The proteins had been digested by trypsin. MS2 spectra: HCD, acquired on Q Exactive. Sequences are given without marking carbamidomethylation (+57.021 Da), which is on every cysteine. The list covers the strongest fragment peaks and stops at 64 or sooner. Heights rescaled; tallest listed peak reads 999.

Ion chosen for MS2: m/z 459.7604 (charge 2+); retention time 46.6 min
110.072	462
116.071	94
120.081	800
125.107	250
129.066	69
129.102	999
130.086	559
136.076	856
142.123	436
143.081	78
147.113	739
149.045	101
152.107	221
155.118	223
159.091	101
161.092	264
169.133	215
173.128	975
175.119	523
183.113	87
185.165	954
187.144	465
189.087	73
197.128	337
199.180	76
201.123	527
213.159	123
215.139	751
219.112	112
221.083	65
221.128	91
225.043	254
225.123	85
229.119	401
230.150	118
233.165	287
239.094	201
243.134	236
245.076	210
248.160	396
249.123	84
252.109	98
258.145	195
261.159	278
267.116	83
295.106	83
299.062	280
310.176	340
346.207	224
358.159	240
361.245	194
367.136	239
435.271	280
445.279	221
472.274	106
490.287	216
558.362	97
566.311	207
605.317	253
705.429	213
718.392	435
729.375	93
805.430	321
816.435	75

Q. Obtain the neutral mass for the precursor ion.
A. Applying (m/z − 1.00728) × 2 yields 917.506 Da.

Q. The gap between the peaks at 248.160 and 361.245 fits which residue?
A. gap=113.085; residue=leucine or isoleucine (L/I); residue mass=113.084

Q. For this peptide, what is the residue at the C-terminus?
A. Lysine [K].

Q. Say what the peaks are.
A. 129.102 is y1-H2O, 173.128 is a2, 147.113 is y1, 130.086 is y1-NH3, 201.123 is b2, 718.392 is y6, 248.160 is y2, 805.430 is y7, 605.317 is y5, 358.159 is internal LDE, 490.287 is y4, 361.245 is y3, 230.150 is y2-H2O, 472.274 is y4-H2O, 183.113 is b2-H2O

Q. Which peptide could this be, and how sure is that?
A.
1. LSLDELTK [0.99]

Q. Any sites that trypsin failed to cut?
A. The peptide contains none.

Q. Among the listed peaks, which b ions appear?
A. b2.